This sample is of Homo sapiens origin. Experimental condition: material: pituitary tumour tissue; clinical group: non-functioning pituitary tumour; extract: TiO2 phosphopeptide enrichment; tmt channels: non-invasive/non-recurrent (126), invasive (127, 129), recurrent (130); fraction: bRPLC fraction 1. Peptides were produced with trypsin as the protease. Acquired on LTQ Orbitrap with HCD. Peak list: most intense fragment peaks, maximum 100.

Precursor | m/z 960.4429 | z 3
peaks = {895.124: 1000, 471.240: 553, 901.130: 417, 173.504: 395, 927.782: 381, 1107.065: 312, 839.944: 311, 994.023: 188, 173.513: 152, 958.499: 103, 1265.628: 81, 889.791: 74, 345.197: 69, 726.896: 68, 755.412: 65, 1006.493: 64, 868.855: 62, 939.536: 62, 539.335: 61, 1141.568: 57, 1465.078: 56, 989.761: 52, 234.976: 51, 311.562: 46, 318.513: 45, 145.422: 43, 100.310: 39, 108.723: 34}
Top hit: (tmt)-DGS(ph)PEAPAS(ph)PEREEVALSEYK(tmt) (prob. 0.90)
Calculated monoisotopic mass: 2878.3081 Da | Precursor mass error: -0.4 ppm | Share of listed intensity explained: 45% | Cleavages seen: 6 of 20 | Protein match: Microtubule-associated protein 2 (MAP2, P11137) | Position in protein: 1345-1365 | Protein's organism: Homo sapiens | Order taken from the database: G2-S9, P10-E11, R12-V15, A16-L17, S18-E19, Y20-K21
What each peak is:
* 345.197 = b1
* 471.240 = b3-H3PO4
* 539.335 = y2
* 726.896 = y10^2
* 755.412 = y4
* 839.944 = y12^2
* 927.782 = parent-H3PO4^3
* 939.536 = y6
* 958.499 = y15-H3PO4^2
* 994.023 = y16-H3PO4^2
* 1107.065 = y18-H3PO4^2